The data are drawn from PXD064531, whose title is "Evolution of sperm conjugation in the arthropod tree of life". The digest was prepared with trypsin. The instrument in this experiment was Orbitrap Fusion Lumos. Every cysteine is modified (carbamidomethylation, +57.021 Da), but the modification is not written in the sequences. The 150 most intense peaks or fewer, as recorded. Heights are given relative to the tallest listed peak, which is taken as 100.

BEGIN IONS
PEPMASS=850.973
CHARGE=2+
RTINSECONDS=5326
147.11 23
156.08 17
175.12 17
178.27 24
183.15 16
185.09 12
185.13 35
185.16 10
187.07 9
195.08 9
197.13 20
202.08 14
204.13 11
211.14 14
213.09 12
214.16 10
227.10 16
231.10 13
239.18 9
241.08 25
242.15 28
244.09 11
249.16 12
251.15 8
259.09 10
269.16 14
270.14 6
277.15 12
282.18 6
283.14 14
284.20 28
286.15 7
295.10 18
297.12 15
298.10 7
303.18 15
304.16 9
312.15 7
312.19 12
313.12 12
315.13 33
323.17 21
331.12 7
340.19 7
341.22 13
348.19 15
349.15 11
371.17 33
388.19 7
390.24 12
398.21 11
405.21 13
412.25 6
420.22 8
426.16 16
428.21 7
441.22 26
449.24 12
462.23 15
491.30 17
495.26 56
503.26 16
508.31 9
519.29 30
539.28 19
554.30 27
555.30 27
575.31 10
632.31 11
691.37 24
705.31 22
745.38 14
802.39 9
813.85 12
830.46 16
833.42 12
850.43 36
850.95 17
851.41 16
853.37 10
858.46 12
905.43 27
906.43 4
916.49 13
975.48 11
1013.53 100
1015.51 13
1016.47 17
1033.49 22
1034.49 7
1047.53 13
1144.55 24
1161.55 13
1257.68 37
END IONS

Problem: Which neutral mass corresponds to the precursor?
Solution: By the relation M = (m/z − 1.00728) × 2, M is 1699.931 Da.

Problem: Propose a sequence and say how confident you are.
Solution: LAVIQYPPQPVPELH - 99%

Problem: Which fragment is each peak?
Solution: 156.08 = y1, 185.13 = b2, 251.15 = y2-H2O, 269.16 = y2, 284.20 = b3, 323.17 = int PPQ, 340.19 = int PEL, 341.22 = int VIQ, 398.21 = y3, 405.21 = int IQY, 412.25 = int AVIQ, 420.22 = int PPQP, 495.26 = y4, 508.31 = b5-NH3, 519.29 = int PPQPV, 691.37 = y6, 916.49 = y8, 1013.53 = y9

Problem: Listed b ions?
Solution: b2 and b3.